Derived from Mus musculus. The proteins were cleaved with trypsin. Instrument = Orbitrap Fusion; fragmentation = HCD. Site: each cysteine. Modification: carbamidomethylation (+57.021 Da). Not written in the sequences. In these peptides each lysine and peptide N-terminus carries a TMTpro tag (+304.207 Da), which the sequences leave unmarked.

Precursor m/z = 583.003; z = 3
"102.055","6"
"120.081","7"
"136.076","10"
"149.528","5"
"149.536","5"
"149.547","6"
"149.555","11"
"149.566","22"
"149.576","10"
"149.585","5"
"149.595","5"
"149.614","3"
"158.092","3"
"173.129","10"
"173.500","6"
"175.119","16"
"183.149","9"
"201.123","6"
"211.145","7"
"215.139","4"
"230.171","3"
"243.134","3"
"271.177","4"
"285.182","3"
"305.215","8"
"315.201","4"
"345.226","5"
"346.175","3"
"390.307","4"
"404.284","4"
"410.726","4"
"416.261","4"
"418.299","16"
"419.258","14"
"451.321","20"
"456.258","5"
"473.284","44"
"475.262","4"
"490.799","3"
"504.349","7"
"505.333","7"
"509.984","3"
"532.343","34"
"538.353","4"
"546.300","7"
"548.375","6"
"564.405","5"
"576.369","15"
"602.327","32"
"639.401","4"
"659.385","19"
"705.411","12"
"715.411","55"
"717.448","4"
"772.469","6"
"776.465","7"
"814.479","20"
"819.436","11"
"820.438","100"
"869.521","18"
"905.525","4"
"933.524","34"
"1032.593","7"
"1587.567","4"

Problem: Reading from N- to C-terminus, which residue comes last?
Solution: R, arginine.

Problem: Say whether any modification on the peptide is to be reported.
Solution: Nope.

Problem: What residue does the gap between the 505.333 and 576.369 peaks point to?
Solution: Observed 71.036, residue mass 71.037, matched to alanine (A).

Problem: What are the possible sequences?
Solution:
1. LSAEDLVLEGAGLR: 99%

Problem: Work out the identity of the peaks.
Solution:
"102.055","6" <immonium E>
"120.081","7" <none>
"136.076","10" <none>
"149.528","5" <none>
"149.536","5" <none>
"149.547","6" <none>
"149.555","11" <none>
"149.566","22" <none>
"149.576","10" <none>
"149.585","5" <none>
"149.595","5" <none>
"149.614","3" <none>
"158.092","3" <y_1-NH3>
"173.129","10" <none>
"173.500","6" <none>
"175.119","16" <y_1>
"183.149","9" <none>
"201.123","6" <none>
"211.145","7" <none>
"215.139","4" <int. LE-CO>
"230.171","3" <none>
"243.134","3" <int. LE>
"271.177","4" <y_2-NH3>
"285.182","3" <none>
"305.215","8" <intact tag>
"315.201","4" <none>
"345.226","5" <y_3>
"346.175","3" <none>
"390.307","4" <a_1>
"404.284","4" <none>
"410.726","4" <none>
"416.261","4" <y_4>
"418.299","16" <b_1>
"419.258","14" <none>
"451.321","20" <none>
"456.258","5" <y_5-NH3>
"473.284","44" <y_5>
"475.262","4" <none>
"490.799","3" <none>
"504.349","7" <none>
"505.333","7" <b_2>
"509.984","3" <none>
"532.343","34" <none>
"538.353","4" <none>
"546.300","7" <none>
"548.375","6" <a_3>
"564.405","5" <none>
"576.369","15" <b_3>
"602.327","32" <y_6>
"639.401","4" <none>
"659.385","19" <none>
"705.411","12" <b_4>
"715.411","55" <y_7>
"717.448","4" <none>
"772.469","6" <none>
"776.465","7" <none>
"814.479","20" <y_8>
"819.436","11" <none>
"820.438","100" <b_5>
"869.521","18" <none>
"905.525","4" <a_6>
"933.524","34" <b_6>
"1032.593","7" <b_7>
"1587.567","4" <none>

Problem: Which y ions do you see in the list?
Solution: y1, y3, y4, y5, y6, y7 and y8.

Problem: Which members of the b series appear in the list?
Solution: b1, b2, b3, b4, b5, b6 and b7.